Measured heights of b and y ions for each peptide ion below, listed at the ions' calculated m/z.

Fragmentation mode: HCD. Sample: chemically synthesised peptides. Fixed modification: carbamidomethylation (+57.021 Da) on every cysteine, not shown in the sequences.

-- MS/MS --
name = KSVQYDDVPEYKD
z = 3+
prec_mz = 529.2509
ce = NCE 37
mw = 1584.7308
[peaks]
moz 134.045 | rel 9 | label y1
moz 216.134 | rel 4 | label b2
moz 262.140 | rel 44 | label y2
moz 315.203 | rel 12 | label b3
moz 326.153 | rel 97 | label y5++
moz 361.179 | rel 1 | label b6++
moz 425.203 | rel 50 | label y3
moz 443.261 | rel 19 | label b4
moz 554.246 | rel 19 | label y4
moz 606.325 | rel 13 | label b5
moz 651.298 | rel 82 | label y5
moz 721.352 | rel 15 | label b6
moz 750.367 | rel 2 | label y6
moz 836.378 | rel 100 | label b7
moz 865.394 | rel 1 | label y7
moz 935.447 | rel 6 | label b8

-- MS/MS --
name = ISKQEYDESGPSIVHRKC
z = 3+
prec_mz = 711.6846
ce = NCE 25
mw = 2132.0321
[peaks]
moz 179.048 | rel 13 | label y1
moz 201.123 | rel 10 | label b2
moz 300.655 | rel 6 | label y4++
moz 307.143 | rel 3 | label y2
moz 329.218 | rel 16 | label b3
moz 350.190 | rel 7 | label y5++
moz 406.732 | rel 4 | label y6++
moz 457.277 | rel 21 | label b4
moz 463.245 | rel 9 | label y3
moz 498.774 | rel 19 | label y8++
moz 527.285 | rel 16 | label y9++
moz 570.801 | rel 25 | label y10++
moz 586.320 | rel 14 | label b5
moz 600.303 | rel 28 | label y4
moz 635.322 | rel 32 | label y11++
moz 661.299 | rel 4 | label b12++
moz 692.836 | rel 21 | label y12++
moz 699.372 | rel 21 | label y5
moz 717.841 | rel 4 | label b13++
moz 749.383 | rel 6 | label b6
moz 767.375 | rel 4 | label b14++
moz 774.367 | rel 41 | label y13++
moz 812.456 | rel 4 | label y6
moz 835.905 | rel 5 | label b15++
moz 838.888 | rel 56 | label y14++
moz 864.410 | rel 9 | label b7
moz 899.488 | rel 4 | label y7
moz 902.918 | rel 100 | label y15++
moz 913.955 | rel 4 | label b16++
moz 966.965 | rel 29 | label y16++
moz 978.003 | rel 9 | label b17++
moz 993.452 | rel 5 | label b8
moz 996.541 | rel 5 | label y8
moz 1010.481 | rel 22 | label y17++
moz 1080.484 | rel 4 | label b9
moz 1137.506 | rel 5 | label b10

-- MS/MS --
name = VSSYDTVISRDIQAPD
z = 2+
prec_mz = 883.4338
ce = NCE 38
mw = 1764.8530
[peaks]
moz 134.045 | rel 1 | label y1
moz 187.108 | rel 8 | label b2
moz 231.098 | rel 100 | label y2
moz 274.140 | rel 1 | label b3
moz 302.135 | rel 12 | label y3
moz 437.203 | rel 1 | label b4
moz 552.230 | rel 1 | label b5
moz 653.278 | rel 2 | label b6
moz 752.346 | rel 2 | label b7
moz 814.405 | rel 3 | label y7
moz 865.430 | rel 1 | label b8
moz 901.437 | rel 14 | label y8
moz 1014.521 | rel 20 | label y9
moz 1108.563 | rel 2 | label b10
moz 1113.590 | rel 8 | label y10
moz 1214.638 | rel 11 | label y11
moz 1223.590 | rel 14 | label b11
moz 1329.664 | rel 8 | label y12
moz 1336.674 | rel 3 | label b12
moz 1464.733 | rel 6 | label b13
moz 1492.728 | rel 2 | label y13
moz 1535.770 | rel 4 | label b14
moz 1579.760 | rel 2 | label y14

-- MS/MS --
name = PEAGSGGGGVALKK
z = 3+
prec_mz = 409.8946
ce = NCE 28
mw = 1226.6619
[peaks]
moz 147.113 | rel 15 | label y1
moz 194.650 | rel 1 | label y3++
moz 227.103 | rel 27 | label b2
moz 230.168 | rel 15 | label y4++
moz 275.208 | rel 22 | label y2
moz 279.702 | rel 12 | label y5++
moz 298.140 | rel 10 | label b3
moz 308.213 | rel 16 | label y6++
moz 336.724 | rel 26 | label y7++
moz 355.161 | rel 5 | label b4
moz 365.235 | rel 19 | label y8++
moz 388.292 | rel 20 | label y3
moz 393.745 | rel 13 | label y9++
moz 437.261 | rel 15 | label y10++
moz 442.193 | rel 5 | label b5
moz 459.329 | rel 100 | label y4
moz 465.772 | rel 19 | label y11++
moz 499.215 | rel 10 | label b6
moz 501.291 | rel 51 | label y12++
moz 541.285 | rel 1 | label b13++
moz 556.236 | rel 7 | label b7
moz 558.397 | rel 13 | label y5
moz 565.812 | rel 24 | label y13++
moz 613.258 | rel 3 | label b8
moz 615.419 | rel 14 | label y6
moz 670.279 | rel 32 | label b9
moz 672.440 | rel 13 | label y7
moz 729.462 | rel 9 | label y8
moz 769.348 | rel 6 | label b10
moz 786.483 | rel 8 | label y9
moz 840.385 | rel 3 | label b11
moz 873.515 | rel 3 | label y10
moz 930.537 | rel 4 | label y11
moz 953.469 | rel 1 | label b12

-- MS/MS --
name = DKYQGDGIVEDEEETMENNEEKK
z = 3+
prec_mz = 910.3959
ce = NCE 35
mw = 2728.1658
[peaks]
moz 147.113 | rel 87 | label y1
moz 244.129 | rel 65 | label b2
moz 275.208 | rel 59 | label y2
moz 404.250 | rel 21 | label y3
moz 407.193 | rel 60 | label b3
moz 511.235 | rel 13 | label y8++
moz 533.293 | rel 20 | label y4
moz 535.251 | rel 20 | label b4
moz 553.262 | rel 19 | label b10++
moz 561.758 | rel 19 | label y9++
moz 647.336 | rel 38 | label y5
moz 707.299 | rel 23 | label b6
moz 761.379 | rel 73 | label y6
moz 764.321 | rel 20 | label b7
moz 877.405 | rel 76 | label b8
moz 890.421 | rel 100 | label y7
moz 976.473 | rel 31 | label b9
moz 1021.462 | rel 53 | label y8
moz 1105.516 | rel 29 | label b10
moz 1122.510 | rel 79 | label y9
moz 1251.552 | rel 37 | label y10

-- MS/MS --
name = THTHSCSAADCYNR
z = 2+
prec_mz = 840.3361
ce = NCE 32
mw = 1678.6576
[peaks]
moz 239.114 | rel 100 | label b2
moz 340.162 | rel 27 | label b3
moz 612.256 | rel 36 | label y4
moz 670.759 | rel 38 | label y11++
moz 721.283 | rel 53 | label y12++
moz 1116.420 | rel 33 | label y9
moz 1203.452 | rel 68 | label y10
moz 1340.511 | rel 72 | label y11
moz 1441.558 | rel 42 | label y12
moz 1505.553 | rel 18 | label b13

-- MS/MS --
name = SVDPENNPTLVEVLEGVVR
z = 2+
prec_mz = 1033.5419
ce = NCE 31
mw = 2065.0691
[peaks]
moz 175.119 | rel 7 | label y1
moz 187.108 | rel 3 | label b2
moz 274.187 | rel 5 | label y2
moz 302.135 | rel 6 | label b3
moz 373.256 | rel 1 | label y3
moz 430.277 | rel 18 | label y4
moz 528.230 | rel 3 | label b5
moz 559.320 | rel 9 | label y5
moz 642.273 | rel 4 | label b6
moz 655.888 | rel 5 | label y12++
moz 672.404 | rel 14 | label y6
moz 712.909 | rel 1 | label y13++
moz 756.316 | rel 9 | label b7
moz 771.472 | rel 14 | label y7
moz 882.978 | rel 16 | label y16++
moz 900.515 | rel 33 | label y8
moz 940.492 | rel 2 | label y17++
moz 954.416 | rel 1 | label b9
moz 999.583 | rel 36 | label y9
moz 1067.500 | rel 1 | label b10
moz 1112.667 | rel 13 | label y10
moz 1213.715 | rel 11 | label y11
moz 1310.768 | rel 100 | label y12
moz 1424.811 | rel 16 | label y13
moz 1538.854 | rel 10 | label y14
moz 1667.896 | rel 3 | label y15
moz 1764.949 | rel 3 | label y16

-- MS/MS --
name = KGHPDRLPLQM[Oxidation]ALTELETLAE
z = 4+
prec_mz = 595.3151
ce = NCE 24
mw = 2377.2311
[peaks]
moz 148.060 | rel 100 | label y1
moz 219.098 | rel 96 | label y2
moz 323.183 | rel 3 | label b3
moz 332.182 | rel 6 | label y3
moz 381.552 | rel 3 | label b10+++
moz 430.564 | rel 21 | label b11+++
moz 433.229 | rel 7 | label y4
moz 454.243 | rel 29 | label b12+++
moz 491.938 | rel 7 | label b13+++
moz 525.621 | rel 16 | label b14+++
moz 562.272 | rel 4 | label y5
moz 568.635 | rel 22 | label b15+++
moz 571.825 | rel 4 | label b10++
moz 606.329 | rel 27 | label b16+++
moz 645.343 | rel 7 | label b11++
moz 649.344 | rel 64 | label b17+++
moz 675.356 | rel 4 | label y6
moz 680.861 | rel 42 | label b12++
moz 683.026 | rel 79 | label b18+++
moz 720.721 | rel 12 | label b19+++
moz 737.403 | rel 26 | label b13++
moz 744.400 | rel 19 | label b20+++
moz 787.927 | rel 14 | label b14++
moz 852.448 | rel 67 | label b15++
moz 905.446 | rel 3 | label y8
moz 908.991 | rel 27 | label b16++
moz 973.512 | rel 23 | label b17++
moz 1024.036 | rel 30 | label b18++

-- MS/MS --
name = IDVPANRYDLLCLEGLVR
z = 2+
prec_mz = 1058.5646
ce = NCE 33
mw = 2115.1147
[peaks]
moz 175.119 | rel 6 | label y1
moz 229.118 | rel 2 | label b2
moz 274.187 | rel 1 | label y2
moz 328.187 | rel 1 | label b3
moz 387.271 | rel 1 | label y3
moz 444.293 | rel 7 | label y4
moz 573.336 | rel 1 | label y5
moz 686.420 | rel 1 | label y6
moz 715.858 | rel 1 | label b12++
moz 753.909 | rel 1 | label y12++
moz 766.421 | rel 1 | label b7
moz 810.930 | rel 1 | label y13++
moz 846.448 | rel 2 | label y14++
moz 846.450 | rel 2 | label y7
moz 865.433 | rel 1 | label b15++
moz 894.975 | rel 6 | label y15++
moz 944.509 | rel 100 | label y16++
moz 959.534 | rel 2 | label y8
moz 1002.023 | rel 1 | label y17++
moz 1044.511 | rel 5 | label b9
moz 1072.618 | rel 7 | label y9
moz 1187.645 | rel 1 | label y10
moz 1270.679 | rel 1 | label b11
moz 1350.709 | rel 2 | label y11

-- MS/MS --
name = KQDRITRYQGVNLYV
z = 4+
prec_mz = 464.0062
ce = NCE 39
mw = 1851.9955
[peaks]
moz 118.086 | rel 39 | label y1
moz 257.161 | rel 2 | label b2
moz 281.150 | rel 8 | label y2
moz 372.188 | rel 1 | label b3
moz 416.227 | rel 6 | label b10+++
moz 449.249 | rel 3 | label b11+++
moz 449.764 | rel 2 | label b7++
moz 487.264 | rel 9 | label b12+++
moz 528.289 | rel 2 | label b4
moz 531.296 | rel 4 | label b8++
moz 595.325 | rel 5 | label b9++
moz 606.822 | rel 3 | label y10++
moz 623.836 | rel 27 | label b10++
moz 641.373 | rel 1 | label b5
moz 673.370 | rel 25 | label b11++
moz 730.392 | rel 100 | label b12++
moz 786.934 | rel 1 | label b13++

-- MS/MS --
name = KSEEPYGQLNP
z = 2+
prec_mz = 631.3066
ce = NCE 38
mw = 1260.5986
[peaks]
moz 116.071 | rel 100 | label y1
moz 216.134 | rel 4 | label b2
moz 230.114 | rel 12 | label y2
moz 345.177 | rel 4 | label b3
moz 396.182 | rel 6 | label b7++
moz 474.219 | rel 16 | label b4
moz 571.272 | rel 9 | label b5
moz 734.336 | rel 17 | label b6
moz 791.357 | rel 12 | label b7
moz 919.416 | rel 26 | label b8
moz 1032.500 | rel 5 | label b9

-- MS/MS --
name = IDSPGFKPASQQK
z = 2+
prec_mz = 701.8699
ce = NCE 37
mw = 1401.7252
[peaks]
moz 147.113 | rel 11 | label y1
moz 229.118 | rel 38 | label b2
moz 275.171 | rel 9 | label y2
moz 316.150 | rel 8 | label b3
moz 393.727 | rel 1 | label y7++
moz 403.230 | rel 2 | label y3
moz 413.203 | rel 1 | label b4
moz 470.225 | rel 2 | label b5
moz 490.262 | rel 11 | label y4
moz 495.772 | rel 3 | label y9++
moz 500.759 | rel 1 | label b10++
moz 544.298 | rel 43 | label y10++
moz 561.299 | rel 6 | label y5
moz 587.814 | rel 18 | label y11++
moz 617.293 | rel 2 | label b6
moz 645.328 | rel 7 | label y12++
moz 658.352 | rel 100 | label y6
moz 786.447 | rel 21 | label y7
moz 913.478 | rel 1 | label b9
moz 933.515 | rel 7 | label y8
moz 990.537 | rel 17 | label y9
moz 1000.510 | rel 1 | label b10
moz 1087.589 | rel 17 | label y10
moz 1128.568 | rel 1 | label b11
moz 1174.621 | rel 5 | label y11
moz 1289.648 | rel 3 | label y12

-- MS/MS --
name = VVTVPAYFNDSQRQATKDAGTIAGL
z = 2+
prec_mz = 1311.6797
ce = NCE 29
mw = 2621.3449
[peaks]
moz 199.144 | rel 18 | label b2
moz 300.192 | rel 76 | label b3
moz 399.260 | rel 12 | label b4
moz 602.351 | rel 8 | label y7
moz 845.473 | rel 6 | label y9
moz 1011.008 | rel 10 | label b18++
moz 1075.037 | rel 5 | label b20++
moz 1112.553 | rel 100 | label y21++
moz 1125.561 | rel 8 | label b21++
moz 1162.088 | rel 16 | label y22++
moz 1182.103 | rel 9 | label b22++
moz 1212.611 | rel 19 | label y23++
moz 1217.622 | rel 18 | label b23++
moz 1516.808 | rel 15 | label y15
moz 1676.839 | rel 7 | label b15

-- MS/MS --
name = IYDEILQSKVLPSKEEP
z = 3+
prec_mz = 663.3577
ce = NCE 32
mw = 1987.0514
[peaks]
moz 116.071 | rel 56 | label y1
moz 277.155 | rel 51 | label b2
moz 343.671 | rel 14 | label y6++
moz 392.182 | rel 17 | label b3
moz 502.251 | rel 13 | label y4
moz 521.224 | rel 30 | label b4
moz 589.283 | rel 11 | label y5
moz 595.327 | rel 10 | label b10++
moz 634.308 | rel 17 | label b5
moz 677.882 | rel 24 | label y12++
moz 686.336 | rel 100 | label y6
moz 734.424 | rel 26 | label y13++
moz 798.946 | rel 59 | label y14++
moz 799.420 | rel 70 | label y7
moz 856.459 | rel 59 | label y15++
moz 937.991 | rel 29 | label y16++
moz 1026.583 | rel 53 | label y9
moz 1090.578 | rel 11 | label b9
moz 1113.615 | rel 21 | label y10
moz 1189.646 | rel 44 | label b10
moz 1354.758 | rel 11 | label y12